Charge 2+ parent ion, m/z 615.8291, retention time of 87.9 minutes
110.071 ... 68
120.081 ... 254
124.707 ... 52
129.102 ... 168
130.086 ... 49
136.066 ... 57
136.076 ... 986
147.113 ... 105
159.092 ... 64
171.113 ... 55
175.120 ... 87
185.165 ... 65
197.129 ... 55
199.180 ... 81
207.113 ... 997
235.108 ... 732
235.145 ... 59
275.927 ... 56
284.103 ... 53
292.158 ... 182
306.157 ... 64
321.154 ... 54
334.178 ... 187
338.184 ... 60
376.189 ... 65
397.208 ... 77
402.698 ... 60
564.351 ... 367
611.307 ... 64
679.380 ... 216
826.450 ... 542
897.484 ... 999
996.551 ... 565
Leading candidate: AYVAFDLLYR
Probability: 99%
Modifications: none
Formula: C60H87N13O15
Mass error: -0.7 ppm
Order taken from the database: A1-Y2
What each peak is:
| m/z | ion |
|---|---|
| 175.120 | y1 |
| 338.184 | y2 |
| 564.351 | y4 |
| 679.380 | y5 |
| 826.450 | y6 |
| 897.484 | y7 |
| 996.551 | y8 |
| 235.108 | b2 |
| 334.178 | b3 |
| 321.154 | y2-17 |
| 207.113 | a2 |
| 171.113 | int VA |
| 376.189 | int FDL |
| 120.081 | imm(F) |
| 136.076 | imm(Y) |

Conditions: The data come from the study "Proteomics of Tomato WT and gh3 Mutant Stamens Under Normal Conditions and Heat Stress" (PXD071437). Sample origin: Solanum lycopersicum. Sample conditions: strain: Micro-Tom; material: stamens from 10 mm floral buds. Digestion of the proteins employed trypsin. Data were collected on Q Exactive.